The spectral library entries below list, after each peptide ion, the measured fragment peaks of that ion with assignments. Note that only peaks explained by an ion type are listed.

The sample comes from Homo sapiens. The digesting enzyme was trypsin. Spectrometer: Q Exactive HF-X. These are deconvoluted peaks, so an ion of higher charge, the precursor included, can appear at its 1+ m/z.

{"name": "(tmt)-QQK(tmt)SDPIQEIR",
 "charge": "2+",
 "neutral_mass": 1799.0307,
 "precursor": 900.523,
 "peak_mz": [158.093, 175.119, 230.171, 271.177, 288.204, 330.235, 339.204, 358.230, 468.246, 486.288, 545.306, 688.385, 738.416, 755.443, 815.553, 843.547, 930.579, 1028.584, 1045.607, 1142.660],
 "y": [2, 18, 20, 2, 22, 3, 4, 8, 5, 4, 2, 3, 4, 100, 2, 4, 2, 3, 80, 2],
 "ion": ["y1-NH3", "y1", "whole tag", "y2-NH3", "y2", "a1", "int(PIQ)", "b1", "int(PIQE)", "b2", "y4", "int(QK(tmt)SD)", "y6-NH3", "y6", "a3", "b3", "b4", "b5-NH3", "b5", "b6"]}
Confidence: very strong

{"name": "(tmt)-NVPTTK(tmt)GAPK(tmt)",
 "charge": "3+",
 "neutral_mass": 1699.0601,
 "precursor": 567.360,
 "peak_mz": [230.171, 344.214, 376.277, 415.287, 473.330, 601.394, 1257.796],
 "y": [100, 15, 81, 6, 10, 8, 7],
 "ion": ["whole tag", "b1", "y1", "a2", "y2", "y4", "y8"]}
Confidence: very strong

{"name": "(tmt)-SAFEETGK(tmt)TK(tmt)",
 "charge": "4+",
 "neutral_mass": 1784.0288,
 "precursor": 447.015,
 "peak_mz": [102.055, 120.081, 230.171, 317.203, 360.245, 376.276, 388.240, 477.324, 507.314, 535.309, 636.357, 664.352, 793.395, 834.583, 891.605, 992.652, 1103.685, 1121.695, 1232.730],
 "y": [45, 74, 100, 27, 23, 30, 91, 19, 23, 55, 9, 28, 7, 12, 52, 54, 16, 27, 6],
 "ion": ["E immonium", "F immonium", "whole tag", "b1", "a2", "y1", "b2", "y2", "a3", "b3", "a4", "b4", "b5", "y3", "y4", "y5", "y6-H2O", "y6", "y7-H2O"]}
Confidence: very strong

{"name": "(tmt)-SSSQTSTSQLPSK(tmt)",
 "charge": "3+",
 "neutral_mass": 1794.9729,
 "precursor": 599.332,
 "peak_mz": [101.071, 230.171, 376.277, 463.309, 491.267, 560.362, 619.327, 673.447, 702.364, 720.375, 789.396, 890.443],
 "y": [7, 100, 31, 18, 8, 91, 19, 7, 6, 20, 7, 8],
 "ion": ["Q immonium", "whole tag", "y1", "y2", "b3", "y3", "b4", "y4", "b5-H2O", "b5", "b6-H2O", "b7-H2O"]}
Confidence: very strong